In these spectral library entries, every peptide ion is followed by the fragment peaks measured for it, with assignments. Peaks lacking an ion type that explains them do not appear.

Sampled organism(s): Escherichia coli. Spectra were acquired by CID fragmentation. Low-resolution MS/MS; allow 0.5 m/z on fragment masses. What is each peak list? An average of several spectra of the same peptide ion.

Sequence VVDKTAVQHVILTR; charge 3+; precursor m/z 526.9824
171.10:66 a2
199.10:58 b2
369.80:174 y6 2+
389.20:102 y3
461.20:265 y12 3+
469.20:208 b13 3+
483.30:53 y8 2+
489.90:298 b9 2+
494.20:151 y13 3+
502.30:740 y4
503.40:183 y4 isotope
515.30:122 a5
518.90:181 y9 2+
539.40:52 b10 2+
569.50:335 y10 2+
595.90:67 b11 2+
601.40:312 y5
602.50:92 y5 isotope
633.60:223 y11 2+
682.00:103 y12-H2O 2+
691.00:1000 y12 2+
713.30:53 b7
738.40:146 y6
739.50:64 y6 isotope
740.60:104 y13 2+
841.40:130 b8
842.30:51 b8 isotope
Chance of being right: 0.99

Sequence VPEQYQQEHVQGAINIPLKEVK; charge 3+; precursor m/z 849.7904
570.40:176 b9 2+
620.00:91 b10 2+
684.00:153 b11 2+
705.00:58 y13 2+
712.30:73 b12 2+
713.40:268 y6
714.50:112 y6 isotope
747.90:117 b13 2+
773.40:112 y14 2+
784.60:78 y20 3+
804.50:104 b14 2+
816.90:1000 y21 3+
826.50:66 y7
838.10:94 y15 2+
918.10:195 b16 2+
940.60:153 y8
941.50:70 y8 isotope
1047.80:252 y18 2+
1053.70:113 y9
1111.90:109 y19 2+
1139.70:60 b9
1151.80:207 b20 2+
1176.20:231 y20 2+
1181.70:137 y11
1182.70:71 y11 isotope
1201.00:134 b21 2+
Chance of being right: 0.99